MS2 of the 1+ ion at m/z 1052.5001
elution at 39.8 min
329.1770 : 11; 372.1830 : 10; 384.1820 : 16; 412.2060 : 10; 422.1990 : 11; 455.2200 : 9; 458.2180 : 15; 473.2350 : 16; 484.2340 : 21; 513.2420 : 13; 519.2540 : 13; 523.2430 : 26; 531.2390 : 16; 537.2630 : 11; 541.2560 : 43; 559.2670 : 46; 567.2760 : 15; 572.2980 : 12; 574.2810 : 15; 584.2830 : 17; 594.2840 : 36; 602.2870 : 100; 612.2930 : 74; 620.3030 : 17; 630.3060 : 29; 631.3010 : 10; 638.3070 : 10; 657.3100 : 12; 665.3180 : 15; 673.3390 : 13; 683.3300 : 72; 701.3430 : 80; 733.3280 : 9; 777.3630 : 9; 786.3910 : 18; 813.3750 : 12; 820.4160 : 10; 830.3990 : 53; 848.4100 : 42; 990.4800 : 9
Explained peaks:
329.1770  internal VTQ
372.1830  internal QTAA
458.2180  b4
541.2560  b5-H2O
559.2670  b5
612.2930  b6-H2O
630.3060  b6
631.3010  b6 M+1
673.3390  a7
683.3300  b7-H2O
701.3430  b7
820.4160  a8
830.3990  b8-H2O
848.4100  b8
Top hit: EVTQTAAFW (confidence 99%)
Modifications: none
Share of listed intensity explained: 52%
Backbone bonds with an ion: 5 of 8
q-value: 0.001
From protein: RCC1 and BTB domain-containing protein 1 (RCBTB1, Q8NDN9)
Protein positions: 501-509
Taxon: Homo sapiens
Precursor neutral mass: 1051.493 Da

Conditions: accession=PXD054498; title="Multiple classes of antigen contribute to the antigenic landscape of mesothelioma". The origin of the sample is Homo sapiens. The sample: material: pleural effusion cells; clinical group: epithelioid malignant pleural mesothelioma; extract: HLA class I peptides (W6/32 immunoprecipitation). The workflow contained no protease digestion step. Run on Bruker Daltonics timsTOF series.